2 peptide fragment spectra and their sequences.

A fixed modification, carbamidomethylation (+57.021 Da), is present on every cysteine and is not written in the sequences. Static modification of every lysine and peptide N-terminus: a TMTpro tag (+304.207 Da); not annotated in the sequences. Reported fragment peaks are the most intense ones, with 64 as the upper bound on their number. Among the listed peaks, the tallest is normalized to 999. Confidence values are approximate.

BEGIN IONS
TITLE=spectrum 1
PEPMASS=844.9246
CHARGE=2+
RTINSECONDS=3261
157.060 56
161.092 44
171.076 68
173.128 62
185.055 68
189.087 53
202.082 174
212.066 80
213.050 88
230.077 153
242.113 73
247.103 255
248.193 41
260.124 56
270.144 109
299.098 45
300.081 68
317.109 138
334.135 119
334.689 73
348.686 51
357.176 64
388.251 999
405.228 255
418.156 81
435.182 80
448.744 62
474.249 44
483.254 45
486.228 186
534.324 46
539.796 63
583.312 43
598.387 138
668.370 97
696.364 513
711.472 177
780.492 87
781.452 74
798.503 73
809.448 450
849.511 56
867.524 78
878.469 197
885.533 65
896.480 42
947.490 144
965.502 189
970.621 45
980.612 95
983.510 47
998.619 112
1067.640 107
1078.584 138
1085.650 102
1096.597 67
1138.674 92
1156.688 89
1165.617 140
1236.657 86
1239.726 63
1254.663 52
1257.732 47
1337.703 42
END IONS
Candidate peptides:
* T[+79.9663]PLLSSLSATSNN (99%)
Ions assigned: 161.092 -> TS-CO internal, 171.076 -> TS-H2O internal, 189.087 -> TS internal, 202.082 -> SN internal, 230.077 -> y2-NH3, 242.113 -> SAT-H2O internal, 247.103 -> y2, 260.124 -> SAT internal, 317.109 -> y3-NH3, 334.135 -> y3, 418.156 -> y4-NH3, 435.182 -> y4, 486.228 -> b1, 598.387 -> b3-H3PO4, 668.370 -> a3, 696.364 -> b3, 711.472 -> b4-H3PO4, 781.452 -> a4, 798.503 -> b5-H3PO4, 809.448 -> b4, 878.469 -> b5-H2O, 885.533 -> b6-H3PO4, 896.480 -> b5, 965.502 -> b6-H2O, 983.510 -> b6, 998.619 -> b7-H3PO4, 1078.584 -> b7-H2O, 1085.650 -> b8-H3PO4, 1096.597 -> b7, 1156.688 -> b9-H3PO4, 1165.617 -> b8-H2O, 1236.657 -> b9-H2O, 1254.663 -> b9, 1257.732 -> b10-H3PO4, 1337.703 -> b10-H2O

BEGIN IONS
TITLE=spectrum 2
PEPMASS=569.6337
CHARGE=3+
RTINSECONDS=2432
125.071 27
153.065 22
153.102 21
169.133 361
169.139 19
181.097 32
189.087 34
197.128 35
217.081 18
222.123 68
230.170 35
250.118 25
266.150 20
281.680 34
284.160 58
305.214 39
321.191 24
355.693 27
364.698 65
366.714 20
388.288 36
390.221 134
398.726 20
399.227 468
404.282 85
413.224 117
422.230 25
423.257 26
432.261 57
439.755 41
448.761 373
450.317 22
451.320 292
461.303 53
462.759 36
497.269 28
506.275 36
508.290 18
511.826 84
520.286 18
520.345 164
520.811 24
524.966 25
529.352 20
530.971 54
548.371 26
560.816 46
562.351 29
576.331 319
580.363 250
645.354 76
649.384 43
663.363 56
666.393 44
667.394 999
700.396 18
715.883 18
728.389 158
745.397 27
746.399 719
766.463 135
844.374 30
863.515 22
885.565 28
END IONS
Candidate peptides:
* VGDST[+79.9663]PVSEK (90%)
* VGDS[+79.9663]TPVSEK (5%)
Too few site-determining ions to place the modification firmly.
Ions assigned, taking the likeliest candidate: 169.133 -> PV-CO internal, 189.087 -> SE-CO internal, 197.128 -> PV internal, 217.081 -> SE internal, 266.150 -> PVS-H2O internal, 281.680 -> y2-H2O^2, 284.160 -> PVS internal, 305.214 -> cleaved tag, 404.282 -> b1, 423.257 -> y5-H2O^2, 432.261 -> y5^2, 451.320 -> y1, 461.303 -> b2, 562.351 -> y2-H2O, 576.331 -> b3, 580.363 -> y2, 645.354 -> b4-H2O, 649.384 -> y3-H2O, 663.363 -> b4, 667.394 -> y3, 746.399 -> b5-H3PO4, 766.463 -> y4, 844.374 -> b5, 863.515 -> y5

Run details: The sample was sourced from Homo sapiens. Conditions of this sample: run type: fraction series; extract: Fe-NTA phosphopeptide enrichment; fraction: 15. Enzyme: trypsin. The instrument in this experiment was Orbitrap Ascend; ions were fragmented by HCD.